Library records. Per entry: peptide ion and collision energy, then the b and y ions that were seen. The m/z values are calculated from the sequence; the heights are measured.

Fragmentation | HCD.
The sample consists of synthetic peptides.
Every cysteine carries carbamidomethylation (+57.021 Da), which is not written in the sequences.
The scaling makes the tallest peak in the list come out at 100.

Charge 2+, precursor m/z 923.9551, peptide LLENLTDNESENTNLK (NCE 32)
147.113 (12) y1 | 227.175 (62) b2 | 260.197 (11) y2 | 356.218 (16) b3 | 374.240 (19) y3 | 470.261 (30) b4 | 475.287 (21) y4 | 583.345 (17) b5 | 589.330 (30) y5 | 684.393 (3) b6
718.373 (15) y6 | 805.405 (46) y7 | 913.463 (2) b8 | 934.448 (20) y8 | 1042.505 (2) b9 | 1048.491 (38) y9 | 1163.517 (53) y10 | 1264.565 (100) y11 | 1377.649 (22) y12 | 1473.670 (2) b13
1491.692 (18) y13 | 1620.735 (10) y14

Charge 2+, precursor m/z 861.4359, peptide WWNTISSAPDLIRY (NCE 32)
182.081 (2) y1 | 338.182 (10) y2 | 373.166 (38) b2 | 451.266 (4) y3 | 487.209 (10) b3 | 564.350 (20) y4 | 588.257 (10) b4 | 679.377 (2) y5 | 701.341 (2) b5 | 776.430 (42) y6
847.467 (17) y7 | 934.499 (27) y8 | 1021.531 (100) y9 | 1134.615 (28) y10 | 1235.663 (21) y11 | 1349.706 (48) y12 | 1535.785 (3) y13

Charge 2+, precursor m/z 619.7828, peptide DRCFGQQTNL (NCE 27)
132.102 (15) y1 | 246.145 (48) y2 | 272.135 (12) b2 | 347.193 (23) y3 | 382.661 (29) b6++ | 432.166 (12) b3 | 446.690 (46) b7++ | 475.251 (10) y4 | 497.214 (48) b8++ | 554.235 (19) b9++
579.234 (67) b4 | 636.256 (35) b5 | 764.314 (100) b6 | 892.373 (85) b7 | 993.421 (77) b8 | 1107.464 (15) b9